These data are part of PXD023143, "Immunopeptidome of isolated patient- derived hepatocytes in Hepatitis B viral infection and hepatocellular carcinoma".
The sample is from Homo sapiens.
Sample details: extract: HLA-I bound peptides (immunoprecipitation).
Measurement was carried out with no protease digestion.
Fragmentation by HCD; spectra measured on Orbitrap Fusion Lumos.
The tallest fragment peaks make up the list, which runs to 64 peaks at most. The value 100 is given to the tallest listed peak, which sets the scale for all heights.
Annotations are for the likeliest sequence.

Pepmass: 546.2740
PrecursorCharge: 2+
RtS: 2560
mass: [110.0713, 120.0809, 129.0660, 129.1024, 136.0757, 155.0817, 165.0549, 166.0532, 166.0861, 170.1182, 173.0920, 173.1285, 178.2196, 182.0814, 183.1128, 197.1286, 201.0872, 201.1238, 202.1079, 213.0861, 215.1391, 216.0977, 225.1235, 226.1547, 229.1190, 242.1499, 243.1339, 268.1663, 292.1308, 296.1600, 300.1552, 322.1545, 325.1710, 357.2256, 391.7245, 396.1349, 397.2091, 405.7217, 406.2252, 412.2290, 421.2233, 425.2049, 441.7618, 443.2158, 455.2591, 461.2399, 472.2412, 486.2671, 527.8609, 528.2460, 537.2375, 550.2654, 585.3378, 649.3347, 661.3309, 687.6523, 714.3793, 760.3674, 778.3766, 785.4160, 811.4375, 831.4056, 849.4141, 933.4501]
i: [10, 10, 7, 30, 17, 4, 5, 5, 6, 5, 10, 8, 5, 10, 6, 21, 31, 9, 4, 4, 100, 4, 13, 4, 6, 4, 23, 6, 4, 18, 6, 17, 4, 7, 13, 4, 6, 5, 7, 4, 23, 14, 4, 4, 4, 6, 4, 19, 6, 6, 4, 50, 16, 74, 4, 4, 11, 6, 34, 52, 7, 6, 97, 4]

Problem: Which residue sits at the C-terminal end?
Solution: That is methionine (M).

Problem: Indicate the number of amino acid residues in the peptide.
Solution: Its length is 9 residues.

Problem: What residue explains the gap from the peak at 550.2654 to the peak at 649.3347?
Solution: The gap is 99.0693, which matches valine (V), residue mass 99.0684.

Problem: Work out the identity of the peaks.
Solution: y1 = 166.05; y2 = 322.15; y3 = 421.22; y4 = 550.27; y5 = 649.33; y5²⁺ = 325.17; y6 = 778.38; y7 = 849.41; b2 = 243.13; b4 = 443.22; y3-CH4SO = 357.23; y4-CH4SO = 486.27; y5-CH4SO = 585.34; y6-CH4SO = 714.38; y6-H2O = 760.37; y7-CH4SO = 785.42; y7-H2O = 831.41; b2-H2O = 225.12; b3-H2O = 296.16; a2 = 215.14; int(AE-CO) = 173.09; int(AE) = 201.09; int(EV-CO) = 201.12; int(EV) = 229.12; int(AEV) = 300.16

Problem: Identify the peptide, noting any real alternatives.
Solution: EIAEVEVRM(+15.99) (confidence 99%)